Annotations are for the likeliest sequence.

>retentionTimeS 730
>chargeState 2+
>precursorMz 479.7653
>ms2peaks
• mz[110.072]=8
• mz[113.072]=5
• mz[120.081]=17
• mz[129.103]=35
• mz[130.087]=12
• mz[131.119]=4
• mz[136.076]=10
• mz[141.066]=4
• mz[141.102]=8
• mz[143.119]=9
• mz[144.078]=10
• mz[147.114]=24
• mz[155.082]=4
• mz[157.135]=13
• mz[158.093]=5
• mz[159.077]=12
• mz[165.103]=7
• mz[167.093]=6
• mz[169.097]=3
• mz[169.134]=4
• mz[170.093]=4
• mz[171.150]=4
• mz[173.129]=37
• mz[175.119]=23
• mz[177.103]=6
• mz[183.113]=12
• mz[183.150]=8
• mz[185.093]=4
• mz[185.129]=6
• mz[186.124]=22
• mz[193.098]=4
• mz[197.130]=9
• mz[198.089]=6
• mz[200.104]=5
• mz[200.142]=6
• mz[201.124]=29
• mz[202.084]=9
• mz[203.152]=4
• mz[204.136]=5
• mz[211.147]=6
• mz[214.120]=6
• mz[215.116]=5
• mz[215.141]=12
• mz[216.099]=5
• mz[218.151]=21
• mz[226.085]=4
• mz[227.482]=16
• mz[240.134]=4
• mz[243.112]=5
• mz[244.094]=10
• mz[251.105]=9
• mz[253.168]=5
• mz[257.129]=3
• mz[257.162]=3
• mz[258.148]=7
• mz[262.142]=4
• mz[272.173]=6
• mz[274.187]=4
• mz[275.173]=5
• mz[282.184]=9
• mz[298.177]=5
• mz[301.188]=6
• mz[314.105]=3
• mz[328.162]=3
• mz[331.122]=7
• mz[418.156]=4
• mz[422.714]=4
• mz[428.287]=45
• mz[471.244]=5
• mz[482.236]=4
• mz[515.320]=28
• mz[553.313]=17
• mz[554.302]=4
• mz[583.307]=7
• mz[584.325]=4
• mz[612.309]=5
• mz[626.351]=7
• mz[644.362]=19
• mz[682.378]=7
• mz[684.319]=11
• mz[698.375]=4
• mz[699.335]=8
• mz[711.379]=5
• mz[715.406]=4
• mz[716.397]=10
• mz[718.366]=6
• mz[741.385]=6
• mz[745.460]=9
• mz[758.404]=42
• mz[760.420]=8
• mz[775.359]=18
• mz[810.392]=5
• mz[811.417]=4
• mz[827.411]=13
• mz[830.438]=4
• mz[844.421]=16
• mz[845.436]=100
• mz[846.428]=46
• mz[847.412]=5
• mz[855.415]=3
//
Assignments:
- y(1) +K, 147.114
- y(2) +A, 218.151
- y(4) +PI, 428.287
- y(5) +S, 515.320
- y(6) +E, 644.362
- y(7) +N, 758.404
- y(8) +S, 845.436
- b(2) +IS, 201.124
- b(7), 741.385
- y(1)-H2O, 129.103
- y(1)-NH3, 130.087
- y(2)-H2O, 200.142
- y(6)-H2O, 626.351
- b(2)-H2O, 183.113
- a(2), 173.129
- int. PIA, 282.184
- int. SPI, 298.177
- int. SNES, 418.156
Possible peptides:
1. ISNESPIAK [99%]
Mods: none
Matched intensity: 41%

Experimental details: For digestion, trypsin was used. Precursors were fragmented using HCD; instrument: Q Exactive HF.